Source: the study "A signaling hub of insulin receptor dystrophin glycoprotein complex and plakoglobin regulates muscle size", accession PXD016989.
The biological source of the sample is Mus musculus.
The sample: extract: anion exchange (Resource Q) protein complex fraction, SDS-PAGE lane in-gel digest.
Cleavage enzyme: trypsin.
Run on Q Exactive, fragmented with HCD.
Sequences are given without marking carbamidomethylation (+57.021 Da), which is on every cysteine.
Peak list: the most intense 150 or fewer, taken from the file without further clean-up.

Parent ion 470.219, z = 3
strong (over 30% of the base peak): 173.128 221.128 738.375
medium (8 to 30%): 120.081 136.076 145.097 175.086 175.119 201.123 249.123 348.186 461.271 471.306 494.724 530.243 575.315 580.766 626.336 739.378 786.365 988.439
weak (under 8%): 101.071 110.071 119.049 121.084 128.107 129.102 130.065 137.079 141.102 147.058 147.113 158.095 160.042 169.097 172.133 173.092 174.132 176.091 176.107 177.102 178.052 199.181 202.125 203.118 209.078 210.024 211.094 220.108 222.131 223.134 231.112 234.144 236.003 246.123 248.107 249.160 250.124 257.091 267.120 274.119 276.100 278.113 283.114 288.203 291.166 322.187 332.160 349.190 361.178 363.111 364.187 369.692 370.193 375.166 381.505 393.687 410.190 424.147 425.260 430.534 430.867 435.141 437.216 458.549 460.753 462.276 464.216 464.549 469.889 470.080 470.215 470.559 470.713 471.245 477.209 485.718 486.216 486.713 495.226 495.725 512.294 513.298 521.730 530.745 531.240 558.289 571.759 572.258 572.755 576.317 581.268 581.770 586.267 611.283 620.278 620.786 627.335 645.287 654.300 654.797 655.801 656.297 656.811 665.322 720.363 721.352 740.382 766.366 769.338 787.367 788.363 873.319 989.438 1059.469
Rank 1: TFTAW(ox)CNSHLR
ID confidence: 90%
Lower-ranked matches: n/a
PTMs: oxidation on W5 | Formula: C61H89N19O18S | Monoisotopic mass: 1407.6354 Da | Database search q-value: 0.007 | Residues whose order the peaks leave open: none
Marked peaks: 221.128 (a_2), 786.365 (y_6), 494.724 (y_7²⁺), 120.081 (immonium F), 580.766 (y_9²⁺), 249.123 (b_2), 530.243 (y_8²⁺), 626.336 (y_5), 175.119 (y_1), 988.439 (y_7), 581.268 (y_9²⁺ isotope), 787.367 (y_6 isotope), 495.226 (y_7²⁺ isotope), 222.131 (a_2 isotope), 512.294 (y_4), 288.203 (y_2), 486.216 (y_7-H2O²⁺ isotope), 530.745 (y_8²⁺ isotope), 485.718 (y_7-H2O²⁺), 425.260 (y_3), 572.258 (y_9-NH3²⁺), 393.687 (y_6²⁺), 989.438 (y_7 isotope), 571.759 (y_9-H2O²⁺), 627.335 (y_5 isotope), 110.071 (immonium H), 495.725 (y_7²⁺ 2nd isotope), 250.124 (b_2 isotope), 572.755 (y_9-NH3²⁺ isotope), 464.216 (precursor-H2O³⁺), 470.215 (precursor³⁺), 521.730 (y_8-NH3²⁺), 1059.469 (y_8), 375.166 (int. TAW(ox)), 769.338 (y_6-NH3), 332.160 (b_3-H2O), 231.112 (b_2-H2O), 486.713 (y_7-H2O²⁺ 2nd isotope), 581.770 (y_9²⁺ 2nd isotope), 513.298 (y_4 isotope), 121.084 (immonium F isotope), 654.797 (y_10²⁺ isotope), 654.300 (y_10²⁺), 223.134 (a_2 2nd isotope)